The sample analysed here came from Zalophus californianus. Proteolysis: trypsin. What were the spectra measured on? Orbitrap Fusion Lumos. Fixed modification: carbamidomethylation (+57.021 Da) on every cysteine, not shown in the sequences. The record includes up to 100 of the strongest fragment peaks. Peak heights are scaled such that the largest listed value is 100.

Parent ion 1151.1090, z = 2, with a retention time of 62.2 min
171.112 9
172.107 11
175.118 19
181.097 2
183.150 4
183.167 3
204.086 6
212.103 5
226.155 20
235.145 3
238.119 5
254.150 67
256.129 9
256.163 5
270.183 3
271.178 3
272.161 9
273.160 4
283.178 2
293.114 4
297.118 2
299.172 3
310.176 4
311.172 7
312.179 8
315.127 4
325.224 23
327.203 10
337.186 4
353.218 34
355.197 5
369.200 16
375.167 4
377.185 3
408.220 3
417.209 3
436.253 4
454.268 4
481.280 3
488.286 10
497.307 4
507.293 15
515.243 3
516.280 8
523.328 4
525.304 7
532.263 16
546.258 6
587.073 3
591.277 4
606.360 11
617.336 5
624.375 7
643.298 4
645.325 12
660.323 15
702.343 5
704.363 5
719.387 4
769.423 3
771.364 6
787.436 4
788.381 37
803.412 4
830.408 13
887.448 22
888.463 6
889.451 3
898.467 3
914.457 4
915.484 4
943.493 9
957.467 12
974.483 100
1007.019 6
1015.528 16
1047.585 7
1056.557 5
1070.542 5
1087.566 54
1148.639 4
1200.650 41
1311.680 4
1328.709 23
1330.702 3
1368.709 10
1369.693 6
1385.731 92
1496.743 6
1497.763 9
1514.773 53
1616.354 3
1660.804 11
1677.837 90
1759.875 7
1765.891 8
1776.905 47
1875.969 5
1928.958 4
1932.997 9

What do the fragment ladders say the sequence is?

Precursor m/z = 1151.1090, charge = 2+, neutral mass = 2300.203 Da.

y ladder, read from the C-terminal end, beginning with water plus a proton (19.018):
y1 175.118: +156.100 = R
y2 312.179: +137.061 = H
y3 369.200: +57.021 = G
y4 532.263: +163.063 = Y
y5 660.323: +128.060 = Q
y6 788.381: +128.058 = Q
y7 887.448: +99.067 = V
y8 974.483: +87.035 = S
y9 1087.566: +113.083 = L/I
y10 1200.650: +113.084 = L/I
y11 1328.709: +128.059 = Q
y12 1385.731: +57.022 = G
y13 1514.773: +129.042 = E
y14 1677.837: +163.064 = Y
y15 1776.905: +99.068 = V
y16 1875.969: +99.064 = V
The whole peptide (MH+) lies 425.24 above the last y ion, matching an unassigned stretch

With a proton (1.007) as the starting point, the b ladder from the N-terminus reads:
b2 171.112: +170.105 = a mass that would fit A + V, or G + L/I
b3 272.161: +101.049 = T
b 525.304: +253.143 = a mass that would fit P + R
b 624.375: +99.071 = V
b 787.436: +163.061 = Y
b 1932.997: +1145.561 = an unassigned stretch
The last b ion falls 350.20 short of MH+ minus water, which corresponds to an unassigned stretch

b 272.161 plus y 1875.969 differs from the neutral mass plus two protons by 154.09 = a mass that would fit G + P

Result: <170.105>T<154.09>VVYEGQLLSVQQYGHR, incomplete where a mass is shown. L is written for L/I.

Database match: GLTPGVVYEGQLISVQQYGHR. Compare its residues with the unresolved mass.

170.105 = GL (calculated 170.106)
154.09 = PG (calculated 154.074)
The peptide's calculated mass is 2300.191 Da.

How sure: 0.99
Interpreted peaks:
171.11  b2
175.12  y1
238.12  int. TPG-18
254.15  b3-18
256.13  int. TPG
272.16  b3
293.11  int. YE
299.17  int. GQL
312.18  y2
353.22  int. PGVV
355.20  int. TPGV
369.20  y3
408.22  b5-18
497.31  a6
507.29  b6-18
516.28  int. PGVVY
525.30  b6
532.26  y4
606.36  b7-18
624.38  b7
643.30  y5-17
645.33  int. PGVVYE
660.32  y5
769.42  b8-18
787.44  b8
788.38  y6
887.45  y7
898.47  b9-18
974.48  y8
1007.02  y18-17^2
1015.53  y18^2
1070.54  y9-17
1087.57  y9
1200.65  y10
1311.68  y11-17
1328.71  y11
1368.71  y12-17
1385.73  y12
1514.77  y13
1660.80  y14-17
1677.84  y14
1759.88  y15-17
1776.91  y15
1875.97  y16
1933.00  b18